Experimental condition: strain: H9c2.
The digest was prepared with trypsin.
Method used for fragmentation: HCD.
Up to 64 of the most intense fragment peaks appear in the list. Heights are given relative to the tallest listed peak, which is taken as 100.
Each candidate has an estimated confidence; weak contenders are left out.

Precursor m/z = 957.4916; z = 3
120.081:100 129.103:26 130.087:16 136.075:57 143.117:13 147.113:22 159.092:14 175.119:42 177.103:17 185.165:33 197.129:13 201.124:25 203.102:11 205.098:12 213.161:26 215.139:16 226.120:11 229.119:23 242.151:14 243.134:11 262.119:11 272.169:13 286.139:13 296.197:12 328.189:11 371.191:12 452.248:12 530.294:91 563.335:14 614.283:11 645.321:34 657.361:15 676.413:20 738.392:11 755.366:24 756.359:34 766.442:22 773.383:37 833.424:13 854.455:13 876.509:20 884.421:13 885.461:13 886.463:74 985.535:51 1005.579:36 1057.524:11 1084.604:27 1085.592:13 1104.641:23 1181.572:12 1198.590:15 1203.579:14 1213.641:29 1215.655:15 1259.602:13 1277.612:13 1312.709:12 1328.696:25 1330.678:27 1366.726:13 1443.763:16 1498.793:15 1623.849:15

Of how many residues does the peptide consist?
27 amino acid residues.

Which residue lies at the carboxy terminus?
K, that is, lysine.

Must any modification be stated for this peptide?
The answer is no.

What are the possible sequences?
TTYFEIFTAGAGIGEVEVVIQDPTGQK (confidence 0.99)

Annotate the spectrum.
y1: 147.11
y5: 530.29
y6: 645.32
y7: 773.38
y8: 886.46
y9: 985.54
y10: 1084.60
y11: 1213.64
y12: 1312.71
y14: 1498.79
b2: 203.10
b6: 755.37
b12: 1259.60
y1-18: 129.10
y1-17: 130.09
y7-17: 756.36
b7-18: 884.42
internal-VI-28: 185.17
internal-EV-28: 201.12
internal-VI: 213.16
internal-EI-28: 215.14
internal-EV: 229.12
internal-IQ: 242.15
internal-EI: 243.13
internal-GEV: 286.14
internal-VEV: 328.19
immonium F: 120.08
immonium Y: 136.08

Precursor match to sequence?
The calculated m/z equals 957.4868; accordingly, the error equals +5.0 ppm.

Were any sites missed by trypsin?
It has none.

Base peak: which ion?
The ion immonium F gives the peak at m/z 120.081; it corresponds to the immonium ion of phenylalanine.

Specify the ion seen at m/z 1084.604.
The m/z 1084.604 peak is y10, meaning the last 10 residues (VVIQDPTGQK), charge 1+.